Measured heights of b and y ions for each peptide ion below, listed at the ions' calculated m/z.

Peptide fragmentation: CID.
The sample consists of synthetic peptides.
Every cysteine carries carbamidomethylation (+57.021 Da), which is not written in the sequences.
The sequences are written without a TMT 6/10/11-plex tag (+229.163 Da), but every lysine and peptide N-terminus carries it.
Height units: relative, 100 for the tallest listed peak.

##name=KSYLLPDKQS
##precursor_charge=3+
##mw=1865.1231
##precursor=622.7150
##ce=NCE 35
idx | m/e | int | ion
1 | 294.218 | 4 | b(1)^2
2 | 337.734 | 8 | b(2)^2
3 | 402.227 | 17 | y(5)^2
4 | 419.265 | 64 | b(3)^2
5 | 458.769 | 2 | y(6)^2
6 | 475.807 | 83 | b(4)^2
7 | 532.349 | 86 | b(5)^2
8 | 580.876 | 4 | b(6)^2
9 | 587.428 | 42 | b(1)
10 | 591.366 | 41 | y(3)
11 | 638.389 | 46 | b(7)^2
12 | 674.460 | 7 | b(2)
13 | 706.393 | 7 | y(4)
14 | 803.446 | 100 | y(5)
15 | 817.018 | 3 | b(8)^2
16 | 837.523 | 5 | b(3)
17 | 881.048 | 2 | b(9)^2
18 | 916.530 | 14 | y(6)
19 | 950.608 | 11 | b(4)
20 | 1029.614 | 5 | y(7)
21 | 1063.692 | 16 | b(5)
22 | 1192.677 | 1 | y(8)
23 | 1275.771 | 1 | b(7)
24 | 1279.710 | 2 | y(9)

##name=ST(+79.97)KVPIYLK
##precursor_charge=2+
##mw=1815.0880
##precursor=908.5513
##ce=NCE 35
idx | m/e | int | ion
1 | 317.202 | 5 | b(1)
2 | 376.276 | 38 | y(1)
3 | 481.318 | 2 | y(6)^2
4 | 489.360 | 23 | y(2)
5 | 498.216 | 8 | b(2)
6 | 526.301 | 2 | b(5)^2
7 | 582.843 | 2 | b(6)^2
8 | 652.423 | 21 | y(3)
9 | 659.947 | 20 | y(7)^2
10 | 664.375 | 8 | b(7)^2
11 | 720.917 | 19 | b(8)^2
12 | 750.454 | 5 | y(8)^2
13 | 765.507 | 4 | y(4)
14 | 855.474 | 20 | b(3)
15 | 862.560 | 100 | y(5)
16 | 954.543 | 46 | b(4)
17 | 961.628 | 23 | y(6)
18 | 1051.595 | 2 | b(5)
19 | 1164.679 | 9 | b(6)
20 | 1318.886 | 49 | y(7)
21 | 1327.743 | 5 | b(7)
22 | 1440.827 | 10 | b(8)

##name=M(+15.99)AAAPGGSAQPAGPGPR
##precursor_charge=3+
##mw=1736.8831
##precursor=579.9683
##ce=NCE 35
idx | m/e | int | ion
1 | 272.172 | 1 | y(2)
2 | 326.182 | 22 | y(7)^2
3 | 329.193 | 1 | y(3)
4 | 377.206 | 2 | b(1)
5 | 390.212 | 6 | y(8)^2
6 | 425.730 | 2 | y(9)^2
7 | 426.246 | 7 | y(4)
8 | 448.243 | 2 | b(2)
9 | 469.246 | 5 | y(10)^2
10 | 483.267 | 14 | y(5)
11 | 497.757 | 36 | y(11)^2
12 | 519.280 | 7 | b(3)
13 | 526.268 | 8 | y(12)^2
14 | 554.305 | 14 | y(6)
15 | 590.317 | 55 | b(4)
16 | 610.313 | 2 | y(14)^2
17 | 645.831 | 1 | y(15)^2
18 | 651.357 | 100 | y(7)
19 | 681.350 | 14 | y(16)^2
20 | 687.370 | 3 | b(5)
21 | 744.391 | 4 | b(6)
22 | 779.416 | 25 | y(8)
23 | 801.413 | 7 | b(7)
24 | 850.453 | 3 | y(9)
25 | 888.445 | 7 | b(8)
26 | 959.482 | 6 | b(9)
27 | 1087.540 | 7 | b(10)

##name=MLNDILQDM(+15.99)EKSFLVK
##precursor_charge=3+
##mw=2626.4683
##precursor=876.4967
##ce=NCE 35
idx | m/e | int | ion
1 | 361.211 | 14 | b(1)
2 | 376.276 | 43 | y(1)
3 | 474.295 | 14 | b(2)
4 | 475.344 | 29 | y(2)
5 | 588.338 | 29 | b(3)
6 | 590.397 | 29 | y(6)^2
7 | 703.365 | 100 | b(4)
8 | 728.436 | 43 | y(8)^2
9 | 735.497 | 14 | y(4)
10 | 816.449 | 29 | b(5)
11 | 822.529 | 29 | y(5)
12 | 849.979 | 43 | y(10)^2
13 | 903.481 | 14 | b(11)^2
14 | 929.533 | 29 | b(6)
15 | 963.063 | 71 | y(12)^2
16 | 1020.531 | 29 | b(13)^2
17 | 1057.591 | 14 | b(7)
18 | 1077.073 | 29 | b(14)^2
19 | 1126.607 | 14 | b(15)^2
20 | 1134.140 | 29 | y(15)^2
21 | 1172.618 | 100 | b(8)

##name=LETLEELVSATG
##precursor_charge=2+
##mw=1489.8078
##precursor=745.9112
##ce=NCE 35
idx | m/e | int | ion
1 | 335.156 | 14 | y(4)
2 | 343.254 | 14 | b(1)
3 | 434.225 | 7 | y(5)
4 | 472.297 | 36 | b(2)
5 | 547.309 | 29 | y(6)
6 | 573.345 | 7 | b(3)
7 | 676.351 | 7 | y(7)
8 | 686.429 | 50 | b(4)
9 | 815.471 | 14 | b(5)
10 | 944.514 | 79 | b(6)
11 | 1019.526 | 14 | y(10)
12 | 1057.598 | 43 | b(7)
13 | 1148.568 | 14 | y(11)
14 | 1156.666 | 100 | b(8)
15 | 1243.698 | 21 | b(9)

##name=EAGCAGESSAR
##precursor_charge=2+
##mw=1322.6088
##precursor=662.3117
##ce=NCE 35
idx | m/e | int | ion
1 | 246.156 | 4 | y(2)
2 | 333.188 | 2 | y(3)
3 | 339.164 | 1 | y(7)^2
4 | 359.213 | 48 | b(1)
5 | 420.220 | 73 | y(4)
6 | 430.250 | 20 | b(2)
7 | 483.209 | 3 | y(10)^2
8 | 487.271 | 19 | b(3)
9 | 549.263 | 8 | y(5)
10 | 606.284 | 18 | y(6)
11 | 647.302 | 71 | b(4)
12 | 677.321 | 21 | y(7)
13 | 718.339 | 51 | b(5)
14 | 775.361 | 36 | b(6)
15 | 837.352 | 11 | y(8)
16 | 894.373 | 38 | y(9)
17 | 904.403 | 100 | b(7)
18 | 965.411 | 75 | y(10)
19 | 991.435 | 19 | b(8)
20 | 1078.467 | 21 | b(9)
21 | 1149.504 | 26 | b(10)

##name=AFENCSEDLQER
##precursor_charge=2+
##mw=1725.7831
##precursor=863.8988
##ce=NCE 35
idx | m/e | int | ion
1 | 301.207 | 7 | b(1)
2 | 304.162 | 1 | y(2)
3 | 432.220 | 3 | y(3)
4 | 448.276 | 8 | b(2)
5 | 545.304 | 92 | y(4)
6 | 577.318 | 20 | b(3)
7 | 660.331 | 16 | y(5)
8 | 691.361 | 9 | b(4)
9 | 789.374 | 4 | y(6)
10 | 851.392 | 6 | b(5)
11 | 876.406 | 5 | y(7)
12 | 938.424 | 5 | b(6)
13 | 1036.436 | 7 | y(8)
14 | 1067.467 | 18 | b(7)
15 | 1150.479 | 21 | y(9)
16 | 1182.494 | 100 | b(8)
17 | 1279.522 | 8 | y(10)
18 | 1295.578 | 11 | b(9)
19 | 1423.636 | 8 | b(10)
20 | 1426.590 | 20 | y(11)
21 | 1552.679 | 18 | b(11)

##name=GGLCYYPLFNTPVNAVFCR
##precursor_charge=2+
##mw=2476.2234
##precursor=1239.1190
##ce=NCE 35
idx | m/e | int | ion
1 | 457.297 | 11 | b(3)
2 | 482.218 | 11 | y(3)
3 | 589.293 | 11 | y(10)^2
4 | 617.328 | 21 | b(4)
5 | 652.324 | 5 | y(5)
6 | 662.827 | 5 | y(11)^2
7 | 719.369 | 5 | y(12)^2
8 | 766.366 | 11 | y(6)
9 | 780.391 | 32 | b(5)
10 | 849.427 | 5 | y(14)^2
11 | 865.435 | 5 | y(7)
12 | 930.959 | 5 | y(15)^2
13 | 943.455 | 58 | b(6)
14 | 962.488 | 37 | y(8)
15 | 1010.974 | 21 | y(16)^2
16 | 1040.507 | 26 | b(7)
17 | 1063.535 | 21 | y(9)
18 | 1067.516 | 16 | y(17)^2
19 | 1096.027 | 11 | y(18)^2
20 | 1153.591 | 32 | b(8)
21 | 1177.578 | 32 | y(10)
22 | 1300.660 | 21 | b(9)
23 | 1324.647 | 26 | y(11)
24 | 1414.703 | 11 | b(10)
25 | 1437.731 | 16 | y(12)
26 | 1515.750 | 21 | b(11)
27 | 1534.783 | 100 | y(13)
28 | 1612.803 | 5 | b(12)
29 | 1697.847 | 26 | y(14)
30 | 1825.914 | 5 | b(14)
31 | 1860.910 | 11 | y(15)

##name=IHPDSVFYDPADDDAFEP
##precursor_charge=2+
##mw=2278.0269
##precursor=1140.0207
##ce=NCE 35
idx | m/e | int | ion
1 | 480.313 | 4 | b(2)
2 | 578.246 | 1 | y(5)
3 | 652.330 | 2 | b(9)^2
4 | 692.393 | 3 | b(4)
5 | 693.273 | 3 | y(6)
6 | 779.425 | 2 | b(5)
7 | 793.888 | 7 | b(12)^2
8 | 878.493 | 7 | b(6)
9 | 879.337 | 3 | y(8)
10 | 908.915 | 15 | b(14)^2
11 | 944.434 | 23 | b(15)^2
12 | 968.897 | 2 | y(17)^2
13 | 976.389 | 15 | y(9)
14 | 1017.968 | 25 | b(16)^2
15 | 1025.562 | 11 | b(7)
16 | 1082.489 | 100 | b(17)^2
17 | 1091.416 | 9 | y(10)
18 | 1188.625 | 10 | b(8)
19 | 1254.480 | 2 | y(11)
20 | 1303.652 | 43 | b(9)
21 | 1400.705 | 3 | b(10)
22 | 1586.769 | 3 | b(12)
23 | 1587.649 | 1 | y(14)
24 | 1799.728 | 1 | y(16)